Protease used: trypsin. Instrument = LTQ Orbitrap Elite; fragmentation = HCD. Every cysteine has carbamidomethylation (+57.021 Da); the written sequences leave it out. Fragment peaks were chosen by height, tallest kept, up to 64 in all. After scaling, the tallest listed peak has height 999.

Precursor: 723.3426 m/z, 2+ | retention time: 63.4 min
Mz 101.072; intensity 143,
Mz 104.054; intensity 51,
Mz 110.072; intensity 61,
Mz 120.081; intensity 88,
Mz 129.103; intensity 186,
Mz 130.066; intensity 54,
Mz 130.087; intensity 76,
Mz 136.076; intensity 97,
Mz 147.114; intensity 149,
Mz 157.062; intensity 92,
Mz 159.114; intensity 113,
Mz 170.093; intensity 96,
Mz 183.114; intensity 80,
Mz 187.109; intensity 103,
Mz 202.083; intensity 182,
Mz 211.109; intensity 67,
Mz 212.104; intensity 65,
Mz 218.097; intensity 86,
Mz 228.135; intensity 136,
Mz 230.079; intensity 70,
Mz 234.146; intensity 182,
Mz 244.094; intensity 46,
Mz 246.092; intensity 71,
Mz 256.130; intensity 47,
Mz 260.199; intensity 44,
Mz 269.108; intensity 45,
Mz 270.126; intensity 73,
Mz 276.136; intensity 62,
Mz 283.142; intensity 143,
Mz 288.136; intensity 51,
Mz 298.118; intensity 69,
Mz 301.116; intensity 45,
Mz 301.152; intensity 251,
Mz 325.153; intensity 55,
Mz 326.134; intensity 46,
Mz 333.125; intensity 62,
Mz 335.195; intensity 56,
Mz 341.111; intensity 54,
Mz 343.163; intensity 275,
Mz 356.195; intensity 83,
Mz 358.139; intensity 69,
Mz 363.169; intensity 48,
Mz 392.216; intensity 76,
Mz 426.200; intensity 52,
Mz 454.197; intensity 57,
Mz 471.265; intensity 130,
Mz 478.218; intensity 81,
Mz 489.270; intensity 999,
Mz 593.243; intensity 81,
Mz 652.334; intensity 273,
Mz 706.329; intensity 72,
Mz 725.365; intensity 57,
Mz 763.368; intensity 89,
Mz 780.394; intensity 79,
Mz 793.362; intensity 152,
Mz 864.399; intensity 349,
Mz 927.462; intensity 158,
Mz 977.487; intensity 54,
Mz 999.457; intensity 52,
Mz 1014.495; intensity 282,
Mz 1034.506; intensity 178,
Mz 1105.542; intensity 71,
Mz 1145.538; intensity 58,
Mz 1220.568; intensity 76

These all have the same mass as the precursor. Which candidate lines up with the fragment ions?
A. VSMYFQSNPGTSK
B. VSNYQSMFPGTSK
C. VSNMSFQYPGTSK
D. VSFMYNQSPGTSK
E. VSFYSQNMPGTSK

Answer C: VSNMSFQYPGTSK.

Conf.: 0.99
Fragment annotation:
ion	m/z
y5	489.270
y9	1014.495
internal PGTS	343.163
y6	652.334
b3	301.152
y1-18	129.103
y2	234.146
internal SN	202.083
y8	927.462
y1	147.114
imm(Q)	101.072
b3-18	283.142
a2	159.114
b2	187.109
imm(Y)	136.076
y7-17	763.368
imm(F)	120.081
internal NM-28	218.097
y7	780.394
y4	392.216
y1-17	130.087
internal NM	246.092
internal FQ	276.136
internal SNM	333.125
y10	1145.538
y3	335.195
imm(M)	104.054
internal SFQ	363.169
internal PGT	256.130